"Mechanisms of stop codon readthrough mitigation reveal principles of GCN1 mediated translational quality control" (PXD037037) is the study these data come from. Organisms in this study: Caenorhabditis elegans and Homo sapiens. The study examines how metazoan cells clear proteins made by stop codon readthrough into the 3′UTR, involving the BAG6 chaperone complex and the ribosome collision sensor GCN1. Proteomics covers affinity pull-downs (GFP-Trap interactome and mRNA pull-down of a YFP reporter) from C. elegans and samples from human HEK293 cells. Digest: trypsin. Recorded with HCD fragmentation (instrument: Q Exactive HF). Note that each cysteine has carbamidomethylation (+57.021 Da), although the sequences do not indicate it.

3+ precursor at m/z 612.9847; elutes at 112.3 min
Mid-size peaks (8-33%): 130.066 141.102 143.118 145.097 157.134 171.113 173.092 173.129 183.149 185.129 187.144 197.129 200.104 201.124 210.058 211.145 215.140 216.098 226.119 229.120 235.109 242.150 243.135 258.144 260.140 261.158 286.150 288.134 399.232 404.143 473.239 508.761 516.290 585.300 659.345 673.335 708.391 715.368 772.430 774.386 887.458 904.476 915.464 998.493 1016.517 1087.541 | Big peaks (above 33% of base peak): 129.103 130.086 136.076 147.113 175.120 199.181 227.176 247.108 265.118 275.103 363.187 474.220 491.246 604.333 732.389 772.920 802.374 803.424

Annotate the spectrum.
y1-18 129.103
y2-17(2+) 130.066
y1-17 130.086
imm. Y 136.076
y1 147.113
y3-18(2+) 173.092
internal LT-28 187.144
internal LT-18 197.129
internal AQ 200.104
internal LT 215.140
internal QS 216.098
internal QL 242.150
internal EL 243.135
y2-18 258.144
a2 265.118
b2-18 275.103
internal RE 286.150
y3 363.187
internal ELR 399.232
b3-18 404.143
y4-18 473.239
y4-17 474.220
y4 491.246
b8-18(2+) 508.761
y5 604.333
b5-18 673.335
y12(2+) 708.391
y6-17 715.368
y6 732.389
y13(2+) 772.920
b6-18 802.374
y7 803.424
y8-17 887.458
y8 904.476
b7-18 915.464
b8-18 1016.517
b9-18 1087.541

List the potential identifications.
1) EYELRELTAQLQSEK (confident)

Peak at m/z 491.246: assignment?
The peak at m/z 491.246 is assigned to y4, which represents the last 4 residues (QSEK), charge 1+.

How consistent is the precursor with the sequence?
The m/z calculates to 612.9828, so the error is +3.1 ppm.

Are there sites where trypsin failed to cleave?
1, C-terminal to R5.